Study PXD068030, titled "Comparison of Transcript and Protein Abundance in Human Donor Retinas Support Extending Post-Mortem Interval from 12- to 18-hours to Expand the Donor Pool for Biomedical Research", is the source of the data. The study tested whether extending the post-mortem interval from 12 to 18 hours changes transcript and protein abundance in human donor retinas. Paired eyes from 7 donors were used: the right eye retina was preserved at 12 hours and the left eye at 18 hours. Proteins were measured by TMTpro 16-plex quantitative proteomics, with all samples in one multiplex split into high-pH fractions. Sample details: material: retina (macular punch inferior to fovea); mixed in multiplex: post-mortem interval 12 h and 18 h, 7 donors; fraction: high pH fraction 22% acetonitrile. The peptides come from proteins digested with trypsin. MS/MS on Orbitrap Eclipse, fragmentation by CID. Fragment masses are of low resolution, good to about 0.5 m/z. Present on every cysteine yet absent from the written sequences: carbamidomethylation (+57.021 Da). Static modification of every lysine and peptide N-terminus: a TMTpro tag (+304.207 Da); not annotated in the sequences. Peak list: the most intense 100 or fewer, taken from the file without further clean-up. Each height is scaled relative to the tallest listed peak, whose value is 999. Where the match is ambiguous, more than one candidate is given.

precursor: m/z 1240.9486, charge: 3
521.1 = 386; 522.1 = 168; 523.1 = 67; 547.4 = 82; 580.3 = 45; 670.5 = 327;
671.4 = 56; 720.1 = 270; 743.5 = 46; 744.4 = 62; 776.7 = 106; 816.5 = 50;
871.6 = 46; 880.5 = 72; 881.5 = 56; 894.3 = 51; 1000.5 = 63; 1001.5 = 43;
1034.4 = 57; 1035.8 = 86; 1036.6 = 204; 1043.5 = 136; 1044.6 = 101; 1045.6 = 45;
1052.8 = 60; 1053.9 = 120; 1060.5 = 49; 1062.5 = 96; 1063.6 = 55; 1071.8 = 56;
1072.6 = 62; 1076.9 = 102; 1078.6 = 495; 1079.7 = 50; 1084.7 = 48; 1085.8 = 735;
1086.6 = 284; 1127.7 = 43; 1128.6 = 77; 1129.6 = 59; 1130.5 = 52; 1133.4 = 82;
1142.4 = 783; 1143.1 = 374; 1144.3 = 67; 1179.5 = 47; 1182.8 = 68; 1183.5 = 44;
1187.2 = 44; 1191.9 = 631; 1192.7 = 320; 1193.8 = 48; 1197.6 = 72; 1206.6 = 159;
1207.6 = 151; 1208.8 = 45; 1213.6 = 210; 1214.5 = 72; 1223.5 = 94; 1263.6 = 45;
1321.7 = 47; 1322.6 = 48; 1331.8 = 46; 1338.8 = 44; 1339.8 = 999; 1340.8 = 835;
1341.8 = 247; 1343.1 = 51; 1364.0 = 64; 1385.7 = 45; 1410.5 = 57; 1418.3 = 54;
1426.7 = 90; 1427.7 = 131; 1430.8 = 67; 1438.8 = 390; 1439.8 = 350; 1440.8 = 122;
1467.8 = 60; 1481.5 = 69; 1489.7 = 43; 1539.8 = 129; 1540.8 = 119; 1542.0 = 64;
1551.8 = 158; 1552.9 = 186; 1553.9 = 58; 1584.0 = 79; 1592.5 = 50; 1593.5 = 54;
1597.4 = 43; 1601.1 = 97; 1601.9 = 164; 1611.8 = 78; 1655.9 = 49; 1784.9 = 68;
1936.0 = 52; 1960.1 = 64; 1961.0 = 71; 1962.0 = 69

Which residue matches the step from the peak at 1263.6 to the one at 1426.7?
Subtraction gives 163.1, which matches the residue mass of tyrosine (Y) (163.1).

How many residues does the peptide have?
The peptide has 26 residues.

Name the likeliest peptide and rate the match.
AIDFEYYGYLDEDDGVIVPLEQEYEK, 99%

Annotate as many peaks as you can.
580.3 y2, 670.5 y8^2, 720.1 y9^2, 743.5 y3, 776.7 y10^2, 880.5 b5, 1000.5 y5, 1001.5 y5 13C, 1035.8 b15^2, 1043.5 b6, 1044.6 b6 13C, 1085.8 b16^2, 1142.4 b17^2, 1191.9 b18^2, 1206.6 b7, 1207.6 b7 13C, 1263.6 b8, 1321.7 y8-H2O, 1322.6 y8-NH3, 1339.8 y8 or y20^2, 1426.7 b9, 1438.8 y9, 1439.8 y9 13C, 1489.7 b23^2, 1539.8 b10, 1540.8 b10 13C, 1551.8 y10, 1552.9 y10 13C

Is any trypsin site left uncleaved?
No site was missed.

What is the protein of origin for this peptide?
Pre-mRNA-splicing factor ISY1 homolog (ISY1, Q9ULR0), residues 154 to 179.

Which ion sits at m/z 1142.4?
That's b17^2 at m/z 1142.4, in other words the first 17 residues (AIDFEYYGYLDEDDGVI), charge 2+.